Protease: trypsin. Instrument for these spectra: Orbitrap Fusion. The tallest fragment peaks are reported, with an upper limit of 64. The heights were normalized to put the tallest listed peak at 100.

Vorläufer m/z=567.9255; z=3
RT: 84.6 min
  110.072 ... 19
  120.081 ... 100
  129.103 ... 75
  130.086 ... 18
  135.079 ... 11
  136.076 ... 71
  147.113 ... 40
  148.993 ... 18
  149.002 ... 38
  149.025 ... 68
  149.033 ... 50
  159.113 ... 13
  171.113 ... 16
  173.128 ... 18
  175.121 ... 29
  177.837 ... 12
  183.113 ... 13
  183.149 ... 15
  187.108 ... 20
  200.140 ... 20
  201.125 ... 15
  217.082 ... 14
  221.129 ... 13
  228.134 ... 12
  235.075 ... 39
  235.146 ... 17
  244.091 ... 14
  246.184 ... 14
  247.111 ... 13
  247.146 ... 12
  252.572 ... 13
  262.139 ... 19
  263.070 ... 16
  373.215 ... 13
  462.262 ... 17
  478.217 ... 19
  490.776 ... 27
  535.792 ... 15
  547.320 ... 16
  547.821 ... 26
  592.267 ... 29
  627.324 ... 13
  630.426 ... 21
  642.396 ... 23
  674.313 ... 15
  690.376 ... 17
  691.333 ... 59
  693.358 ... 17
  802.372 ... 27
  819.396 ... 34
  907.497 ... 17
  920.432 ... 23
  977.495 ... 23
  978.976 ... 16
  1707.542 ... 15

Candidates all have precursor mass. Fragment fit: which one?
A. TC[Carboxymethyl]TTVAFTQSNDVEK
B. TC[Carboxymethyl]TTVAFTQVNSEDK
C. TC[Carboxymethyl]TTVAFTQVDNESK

Candidate B. Count the b and y ions that match: 5 for A, 8 for B and 6 for C.

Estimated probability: 0.99
Labelled peaks:
y1: 147.113
y2: 262.139
y4: 478.217
y5: 592.267
y6: 691.333
y7: 819.396
y8: 920.432
b2: 263.070
y1-H2O: 129.103
y1-NH3: 130.086
y7-NH3: 802.372
a2: 235.075
imm(F): 120.081